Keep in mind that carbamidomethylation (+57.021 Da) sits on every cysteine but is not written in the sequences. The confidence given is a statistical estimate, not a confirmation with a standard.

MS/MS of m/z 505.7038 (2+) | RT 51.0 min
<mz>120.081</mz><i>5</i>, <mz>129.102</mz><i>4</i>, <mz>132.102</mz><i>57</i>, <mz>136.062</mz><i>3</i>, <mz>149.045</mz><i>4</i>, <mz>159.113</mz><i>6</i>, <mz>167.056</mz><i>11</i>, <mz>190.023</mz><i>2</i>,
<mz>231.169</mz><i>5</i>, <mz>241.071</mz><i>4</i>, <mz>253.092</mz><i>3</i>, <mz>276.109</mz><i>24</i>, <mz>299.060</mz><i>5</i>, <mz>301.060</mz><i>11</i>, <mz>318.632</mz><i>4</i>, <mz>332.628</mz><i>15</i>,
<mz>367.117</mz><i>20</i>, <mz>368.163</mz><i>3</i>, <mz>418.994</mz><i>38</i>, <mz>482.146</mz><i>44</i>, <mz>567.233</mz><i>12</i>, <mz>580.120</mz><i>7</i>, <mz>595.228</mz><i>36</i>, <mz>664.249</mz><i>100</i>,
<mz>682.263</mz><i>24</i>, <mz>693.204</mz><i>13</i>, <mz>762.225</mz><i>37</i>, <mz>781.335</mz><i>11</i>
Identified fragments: y1 at 132.10; y2 at 231.17; b4 at 580.12; b5 at 693.20; b3-H3PO4 at 367.12; b4-H3PO4 at 482.15; b5-H3PO4 at 595.23; b6-H3PO4 at 682.26; b6-H2O at 762.23; b7-H3PO4 at 781.34; int HD at 253.09
Sequence: S[Phospho]CHDLSVL 99%
Modifications: phosphorylation on S1; Formula: C38H64N11O17PS; Monoisotopic mass: 1009.3940 Da; Cleavages seen: 4 of 7; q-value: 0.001; Precursor neutral mass: 1009.393 Da

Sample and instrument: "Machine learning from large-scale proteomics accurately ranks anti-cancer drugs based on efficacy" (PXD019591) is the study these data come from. The sample under study is from Homo sapiens. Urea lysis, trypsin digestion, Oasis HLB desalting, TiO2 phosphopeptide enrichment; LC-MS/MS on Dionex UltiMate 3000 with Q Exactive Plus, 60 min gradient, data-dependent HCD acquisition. Sample details: material: cancer cell line. The peptides result from digestion with trypsin. Spectra from Q Exactive Plus.